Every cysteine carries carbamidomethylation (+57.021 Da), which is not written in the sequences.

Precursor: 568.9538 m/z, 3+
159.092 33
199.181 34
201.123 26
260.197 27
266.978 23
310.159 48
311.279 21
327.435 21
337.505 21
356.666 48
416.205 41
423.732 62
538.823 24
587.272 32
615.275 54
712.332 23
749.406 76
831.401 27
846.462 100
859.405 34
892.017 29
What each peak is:
260.20  y2 +IK
749.41  y7
846.46  y8 +P
423.73  y8 2+
615.28  b5
712.33  b6 +P
356.67  b6 2+
859.41  b7 +F
831.40  a7
201.12  internal SL
587.27  internal PSSDSL
Top hit: GCLHFPFPSSDSLIK
Assignment confidence: 0.90
PTMs: only the fixed ones
Precursor mass error: +3.2 ppm
Intensity explained: 63%
Bond coverage: 5 of 14
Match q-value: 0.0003
Residues the ladder does not order: G1-F5, S9-L13, I14-K15

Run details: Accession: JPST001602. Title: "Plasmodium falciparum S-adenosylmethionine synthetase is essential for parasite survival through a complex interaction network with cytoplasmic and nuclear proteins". Conditions of this sample: organism: Plasmodium falciparum; strain: NF54; extract: streptavidin pull-down of biotinylated proteins; method: nanoLC-MS/MS Orbitrap Exploris 480 DDA positive mode. Proteins were proteolysed with trypsin. Ions fragmented via HCD.